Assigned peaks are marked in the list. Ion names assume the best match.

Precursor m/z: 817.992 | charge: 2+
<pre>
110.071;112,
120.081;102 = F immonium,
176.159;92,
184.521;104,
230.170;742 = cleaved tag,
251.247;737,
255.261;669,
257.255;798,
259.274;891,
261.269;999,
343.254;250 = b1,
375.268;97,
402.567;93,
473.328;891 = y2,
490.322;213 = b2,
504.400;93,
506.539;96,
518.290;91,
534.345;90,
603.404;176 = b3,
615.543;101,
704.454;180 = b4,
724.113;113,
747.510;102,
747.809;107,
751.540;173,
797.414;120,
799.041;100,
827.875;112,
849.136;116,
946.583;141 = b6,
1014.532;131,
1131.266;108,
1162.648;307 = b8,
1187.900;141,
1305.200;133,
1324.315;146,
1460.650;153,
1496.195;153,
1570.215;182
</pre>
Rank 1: (tmt)-LFLTLETDPK(tmt) - secure
Mods: a TMT 6/10/11-plex tag on the N-terminus and a TMT 6/10/11-plex tag on K10
Elemental formula: C71[13C]8H129N13[15N]2O21
Explained intensity: 30%
Bond coverage: 6 of 9
Protein: Oligomycin sensitivity conferral protein (MGAL_10B052237, A0A8B6F8A8)
Residues: 167-176

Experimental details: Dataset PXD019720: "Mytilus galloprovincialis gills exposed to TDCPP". Organism: Mytilus galloprovincialis. Sample details: run type: fraction series; material: gills; mixed conditions: control, solvent control (acetone) and TDCPP 10 µg/L at 7 and 28 days; extract: high pH reversed-phase peptide fraction; fraction: fraction 7. Enzyme: trypsin. MS used: LTQ Orbitrap Elite.